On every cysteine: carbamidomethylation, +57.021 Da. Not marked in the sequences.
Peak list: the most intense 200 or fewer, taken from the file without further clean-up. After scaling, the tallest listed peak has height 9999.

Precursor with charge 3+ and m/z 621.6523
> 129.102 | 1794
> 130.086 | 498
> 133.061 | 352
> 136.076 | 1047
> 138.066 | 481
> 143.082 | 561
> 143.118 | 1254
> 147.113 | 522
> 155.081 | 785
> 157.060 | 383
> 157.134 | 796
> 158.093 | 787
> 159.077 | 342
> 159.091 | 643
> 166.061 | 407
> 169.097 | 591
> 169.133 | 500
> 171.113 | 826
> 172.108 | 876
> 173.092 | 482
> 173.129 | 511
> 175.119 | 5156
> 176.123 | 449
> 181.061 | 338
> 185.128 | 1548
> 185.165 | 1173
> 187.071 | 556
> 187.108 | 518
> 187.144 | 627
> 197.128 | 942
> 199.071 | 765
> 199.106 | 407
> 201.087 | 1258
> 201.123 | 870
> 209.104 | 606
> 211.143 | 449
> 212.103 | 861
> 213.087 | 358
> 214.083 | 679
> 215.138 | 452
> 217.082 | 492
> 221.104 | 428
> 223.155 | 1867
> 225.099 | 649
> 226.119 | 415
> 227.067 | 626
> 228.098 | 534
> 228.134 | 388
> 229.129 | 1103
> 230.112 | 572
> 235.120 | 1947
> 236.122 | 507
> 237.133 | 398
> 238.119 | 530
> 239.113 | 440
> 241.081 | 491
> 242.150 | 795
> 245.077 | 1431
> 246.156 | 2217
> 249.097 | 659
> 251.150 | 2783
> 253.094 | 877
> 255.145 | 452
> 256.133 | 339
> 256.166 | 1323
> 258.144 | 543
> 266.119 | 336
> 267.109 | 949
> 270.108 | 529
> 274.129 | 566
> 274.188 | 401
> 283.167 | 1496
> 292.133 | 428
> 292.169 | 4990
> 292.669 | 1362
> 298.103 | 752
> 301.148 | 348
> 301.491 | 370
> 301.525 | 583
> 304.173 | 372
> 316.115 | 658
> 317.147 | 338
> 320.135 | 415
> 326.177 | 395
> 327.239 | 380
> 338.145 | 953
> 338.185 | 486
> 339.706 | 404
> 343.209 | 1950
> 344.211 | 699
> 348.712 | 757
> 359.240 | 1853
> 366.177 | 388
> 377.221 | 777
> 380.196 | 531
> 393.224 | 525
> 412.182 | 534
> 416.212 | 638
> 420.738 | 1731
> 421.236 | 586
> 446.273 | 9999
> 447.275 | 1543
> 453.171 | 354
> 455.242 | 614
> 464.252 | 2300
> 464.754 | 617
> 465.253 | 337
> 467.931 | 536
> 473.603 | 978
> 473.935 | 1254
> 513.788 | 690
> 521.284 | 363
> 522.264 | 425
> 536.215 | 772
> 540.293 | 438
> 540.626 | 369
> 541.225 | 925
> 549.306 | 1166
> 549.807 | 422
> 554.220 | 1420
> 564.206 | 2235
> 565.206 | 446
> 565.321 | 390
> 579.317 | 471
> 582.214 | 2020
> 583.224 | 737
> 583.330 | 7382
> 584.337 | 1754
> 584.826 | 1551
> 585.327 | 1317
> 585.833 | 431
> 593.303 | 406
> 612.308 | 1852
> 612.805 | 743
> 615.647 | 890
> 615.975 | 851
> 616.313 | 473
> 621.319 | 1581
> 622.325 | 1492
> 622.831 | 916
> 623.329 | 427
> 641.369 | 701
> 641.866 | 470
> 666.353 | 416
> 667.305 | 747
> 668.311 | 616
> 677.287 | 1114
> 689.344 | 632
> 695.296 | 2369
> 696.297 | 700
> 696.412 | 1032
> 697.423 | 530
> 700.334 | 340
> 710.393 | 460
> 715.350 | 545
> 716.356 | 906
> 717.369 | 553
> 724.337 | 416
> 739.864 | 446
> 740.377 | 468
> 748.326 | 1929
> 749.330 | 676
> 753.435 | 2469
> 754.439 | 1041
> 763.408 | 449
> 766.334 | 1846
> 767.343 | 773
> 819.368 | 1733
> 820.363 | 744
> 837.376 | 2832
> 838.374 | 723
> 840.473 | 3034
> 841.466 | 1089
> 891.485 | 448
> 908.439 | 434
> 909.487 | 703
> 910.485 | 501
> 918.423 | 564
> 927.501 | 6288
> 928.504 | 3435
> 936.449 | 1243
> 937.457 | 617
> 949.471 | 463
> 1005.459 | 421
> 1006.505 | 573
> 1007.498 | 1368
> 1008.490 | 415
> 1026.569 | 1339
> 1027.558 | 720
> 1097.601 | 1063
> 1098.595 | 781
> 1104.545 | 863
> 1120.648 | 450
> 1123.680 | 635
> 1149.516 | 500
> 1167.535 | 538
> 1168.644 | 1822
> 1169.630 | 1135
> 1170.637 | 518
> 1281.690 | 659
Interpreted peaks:
y_1	175.119
y_2	246.156
y_3	359.240
y_4	446.273
y_5	583.330
y_5 2+	292.169
y_6	696.412
y_6 2+	348.712
y_7	753.435
y_7 2+	377.221
y_8	840.473
y_8 2+	420.738
y_9	927.501
y_9 2+	464.252
y_10	1026.569
y_10 2+	513.788
y_11	1097.601
y_11 2+	549.306
y_12	1168.644
y_12 2+	584.826
y_13 2+	641.369
y_16 3+	540.293
b_2	245.077
b_3	316.115
b_5	582.214
b_6	695.296
b_7	766.334
b_8	837.376
b_9	936.449
b_12	1167.535
y_1-NH3	158.093
y_2-NH3	229.129
y_5-H2O	565.321
y_5-H2O 2+	283.167
y_6-H2O 2+	339.706
y_9-H2O	909.487
b_2-H2O	227.067
b_3-H2O	298.103
b_5-H2O	564.206
b_6-H2O	677.287
b_7-H2O	748.326
b_8-H2O	819.368
b_9-H2O	918.423
b_10-H2O	1005.459
b_12-H2O	1149.516
b_14-H2O 2+	700.334
a_2	217.082
a_5	554.220
a_6	667.305
precursor-H2O 3+	615.647
AA internal	143.082
AV-CO internal	143.118
LA-CO internal	157.134
DA-CO internal	159.077
VS-H2O internal	169.097
AV internal	171.113
AE-CO internal	173.092
SL-CO internal	173.129
LA internal	185.128
DA internal	187.071
VS internal	187.108
AE internal	201.087
SL internal	201.123
HL-CO internal	223.155
HS internal	225.099
EH-CO internal	239.113
AAV internal	242.150
EH-H2O internal	249.097
HL internal	251.150
LAA internal	256.166
AVS internal	258.144
EH internal	267.109
AEH-H2O internal	320.135
AEH internal	338.145
EHL internal	380.196
HLAA internal	393.224
DAEH internal	453.171
y_1 13C	176.123
y_5 2+ 13C	292.669
y_8 2+ 13C	421.236
y_4 13C	447.275
y_9 2+ 13C	464.754
y_9 2+ 13C2	465.253
y_16 3+ 13C	540.626
y_11 2+ 13C	549.807
b_5-H2O 13C	565.206
y_5 13C	584.337
y_12 2+ 13C	585.327
y_12 2+ 13C2	585.833
precursor-H2O 3+ 13C	615.975
precursor-H2O 3+ 13C2	616.313
y_13 2+ 13C	641.866
a_6 13C	668.311
b_6 13C	696.297
b_7-H2O 13C	749.330
y_7 13C	754.439
b_7 13C	767.343
b_8 13C	838.374
y_9-H2O 13C	910.485
y_9 13C	928.504
b_9 13C	937.457
y_11 13C	1098.595
Best match: EDAEHLAAVSSGLHSLAR, secure
Modifications: none | Chemical formula: C78H127N25O28 | Theoretical neutral mass: 1861.9282 Da | Matched intensity: 68% | Cleavages seen: 15 of 17 | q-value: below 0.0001 | Order not shown by the fragments: E1-D2, E4-H5

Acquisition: Organism(s): Streptomyces peucetius subsp. caesius. Peptides were produced with trypsin as the protease. Fragmentation: HCD; instrument: Q Exactive HF.